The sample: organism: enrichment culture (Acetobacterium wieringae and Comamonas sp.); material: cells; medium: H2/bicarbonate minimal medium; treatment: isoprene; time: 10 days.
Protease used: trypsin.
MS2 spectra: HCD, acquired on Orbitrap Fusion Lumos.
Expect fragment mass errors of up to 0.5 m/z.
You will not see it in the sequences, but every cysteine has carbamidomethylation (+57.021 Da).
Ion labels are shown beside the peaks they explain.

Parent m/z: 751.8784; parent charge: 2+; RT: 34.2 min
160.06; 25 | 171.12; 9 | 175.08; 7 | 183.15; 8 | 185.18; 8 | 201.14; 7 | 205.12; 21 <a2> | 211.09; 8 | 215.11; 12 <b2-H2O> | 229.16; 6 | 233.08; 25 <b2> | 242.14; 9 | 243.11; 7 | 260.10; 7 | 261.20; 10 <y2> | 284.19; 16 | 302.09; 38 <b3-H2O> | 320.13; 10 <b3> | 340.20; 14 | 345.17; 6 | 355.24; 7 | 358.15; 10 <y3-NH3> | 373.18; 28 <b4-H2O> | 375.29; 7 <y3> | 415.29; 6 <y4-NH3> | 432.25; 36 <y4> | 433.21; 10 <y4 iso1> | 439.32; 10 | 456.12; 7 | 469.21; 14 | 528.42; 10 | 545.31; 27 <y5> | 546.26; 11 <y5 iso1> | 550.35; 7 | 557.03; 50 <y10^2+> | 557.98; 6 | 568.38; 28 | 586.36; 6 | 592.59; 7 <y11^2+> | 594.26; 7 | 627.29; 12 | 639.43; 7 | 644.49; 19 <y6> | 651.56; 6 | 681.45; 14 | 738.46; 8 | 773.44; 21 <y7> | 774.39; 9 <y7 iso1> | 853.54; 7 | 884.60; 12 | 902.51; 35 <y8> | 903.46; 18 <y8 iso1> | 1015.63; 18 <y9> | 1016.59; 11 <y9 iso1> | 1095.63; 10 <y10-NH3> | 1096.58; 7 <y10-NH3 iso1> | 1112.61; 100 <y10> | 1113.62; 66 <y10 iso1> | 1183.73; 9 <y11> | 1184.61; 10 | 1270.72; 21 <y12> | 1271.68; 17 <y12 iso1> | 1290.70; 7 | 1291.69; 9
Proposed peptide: MTSAPLEEVIGNNK [0.99]
Theoretical neutral mass: 1501.7446 Da | Mass error: -1.6 ppm | Bond coverage: 11 of 13 | Neutral mass: 1501.742 Da